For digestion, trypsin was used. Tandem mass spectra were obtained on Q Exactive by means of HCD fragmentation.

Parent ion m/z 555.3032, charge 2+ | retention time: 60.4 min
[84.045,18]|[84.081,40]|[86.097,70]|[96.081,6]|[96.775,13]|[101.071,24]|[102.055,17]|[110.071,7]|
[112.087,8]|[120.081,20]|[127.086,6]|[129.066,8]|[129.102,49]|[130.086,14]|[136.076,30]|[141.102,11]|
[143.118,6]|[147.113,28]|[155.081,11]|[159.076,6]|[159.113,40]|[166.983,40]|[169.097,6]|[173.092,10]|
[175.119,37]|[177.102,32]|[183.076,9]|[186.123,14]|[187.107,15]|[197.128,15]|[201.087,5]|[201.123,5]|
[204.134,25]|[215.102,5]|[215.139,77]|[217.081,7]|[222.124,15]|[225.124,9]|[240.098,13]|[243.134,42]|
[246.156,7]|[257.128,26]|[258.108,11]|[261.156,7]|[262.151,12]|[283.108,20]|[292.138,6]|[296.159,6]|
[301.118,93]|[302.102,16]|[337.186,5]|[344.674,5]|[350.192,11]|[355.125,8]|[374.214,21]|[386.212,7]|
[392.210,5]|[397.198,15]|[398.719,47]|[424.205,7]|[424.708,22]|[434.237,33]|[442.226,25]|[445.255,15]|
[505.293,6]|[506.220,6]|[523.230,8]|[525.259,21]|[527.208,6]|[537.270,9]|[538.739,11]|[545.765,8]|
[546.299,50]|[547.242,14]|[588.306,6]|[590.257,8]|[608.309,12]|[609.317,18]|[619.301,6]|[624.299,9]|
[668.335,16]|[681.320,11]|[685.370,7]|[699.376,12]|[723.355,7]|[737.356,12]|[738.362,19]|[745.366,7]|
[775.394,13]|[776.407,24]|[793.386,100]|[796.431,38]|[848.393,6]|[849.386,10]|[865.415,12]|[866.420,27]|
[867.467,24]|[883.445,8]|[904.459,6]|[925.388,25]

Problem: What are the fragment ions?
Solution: immonium E-H2O (84.045), immonium K-NH3 (84.081), immonium L/I (86.097), a1 (102.055), immonium H (110.071), y1-H2O (129.102), y1-NH3 (130.086), y1 (147.113), y2-H2O (186.123), y2-NH3 (187.107), y2 (204.134), a2 (215.139), b2-H2O (225.124), b2 (243.134), b3-H2O (296.159), y6++ (350.192), y4 (392.210), y7++ (398.719), y8++ (434.237), y5 (505.293), prec-H2O++ (546.299), y6 (699.376), y7 (796.431), y8 (867.467)

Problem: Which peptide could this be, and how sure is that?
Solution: EIAPH[+57.0215]LTSGK [high]